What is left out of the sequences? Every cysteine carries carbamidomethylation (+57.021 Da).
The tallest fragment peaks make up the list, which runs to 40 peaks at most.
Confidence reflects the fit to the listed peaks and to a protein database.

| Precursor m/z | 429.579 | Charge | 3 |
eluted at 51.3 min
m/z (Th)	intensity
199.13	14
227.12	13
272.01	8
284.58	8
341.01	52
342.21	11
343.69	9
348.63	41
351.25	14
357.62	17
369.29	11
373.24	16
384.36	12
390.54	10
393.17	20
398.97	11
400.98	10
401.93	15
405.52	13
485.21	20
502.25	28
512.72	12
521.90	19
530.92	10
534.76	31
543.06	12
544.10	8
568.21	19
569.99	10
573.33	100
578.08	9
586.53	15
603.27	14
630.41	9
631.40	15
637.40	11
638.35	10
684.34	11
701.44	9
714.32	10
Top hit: LLEETQAELLK
Match probability: 99%
Mods: none; Chemical formula: C57H99N13O20; Calculated mass: 1285.7129 Da; Bonds covered: 6 of 10; Measured neutral mass: 1285.715 Da; Order not fixed by the main ion series: L9-K11
Identified fragments: 373.24 -> y3; 502.25 -> y4; 573.33 -> y5; 701.44 -> y6; 351.25 -> y6²⁺; 401.93 -> y7²⁺; 530.92 -> y9²⁺; 227.12 -> b2; 485.21 -> b4; 714.32 -> b6; 357.62 -> b6²⁺; 568.21 -> b5-H2O; 348.63 -> b6-H2O²⁺; 384.36 -> b7-H2O²⁺; 199.13 -> a2

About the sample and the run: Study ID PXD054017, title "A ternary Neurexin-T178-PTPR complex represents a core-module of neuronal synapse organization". The study's record names Mus musculus and Rattus norvegicus. Recorded for this sample: material: brain membrane fraction; treatment: affinity purification with anti-TAFA1; method: Orbitrap Elite, CID top10. Protein digestion was performed with trypsin. The data were collected using CID fragmentation. Low-resolution MS/MS; allow 0.5 m/z on fragment masses.